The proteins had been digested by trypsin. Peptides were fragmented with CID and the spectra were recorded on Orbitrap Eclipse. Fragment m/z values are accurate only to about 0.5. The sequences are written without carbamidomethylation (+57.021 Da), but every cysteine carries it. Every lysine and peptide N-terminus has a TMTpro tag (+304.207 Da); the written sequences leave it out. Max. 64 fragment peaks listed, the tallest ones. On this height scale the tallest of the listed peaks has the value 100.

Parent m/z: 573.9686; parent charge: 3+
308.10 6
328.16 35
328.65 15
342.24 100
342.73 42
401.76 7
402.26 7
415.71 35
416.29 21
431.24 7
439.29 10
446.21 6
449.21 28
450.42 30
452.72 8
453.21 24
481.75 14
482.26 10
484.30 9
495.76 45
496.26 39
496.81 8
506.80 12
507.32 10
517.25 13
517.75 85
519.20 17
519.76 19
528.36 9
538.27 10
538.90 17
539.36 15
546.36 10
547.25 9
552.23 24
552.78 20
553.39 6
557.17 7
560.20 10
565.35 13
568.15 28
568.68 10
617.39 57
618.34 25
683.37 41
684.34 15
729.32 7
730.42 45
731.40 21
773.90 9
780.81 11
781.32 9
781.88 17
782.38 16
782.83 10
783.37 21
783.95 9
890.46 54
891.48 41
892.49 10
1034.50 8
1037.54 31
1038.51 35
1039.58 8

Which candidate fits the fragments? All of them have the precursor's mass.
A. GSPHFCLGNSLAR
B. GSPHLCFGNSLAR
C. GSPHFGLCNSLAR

A fits best. Matches (b and y ions) = 14 for A, 10 for B and 10 for C.

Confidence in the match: near certain, 99%
Peak annotations:
y5	560.20
y6	617.39
y7	730.42
y8	890.46
y9	1037.54
y9++	519.76
b2	449.21
b3	546.36
b4	683.37
b5++	415.71
b6++	495.76
b7++	552.23
b2-H2O	431.24
b3-H2O	528.36
b4++ or y3-NH3	342.24
prec-H2O+++	568.15
y6 M+1	618.34
b4 M+1	684.34
y7 M+1	731.40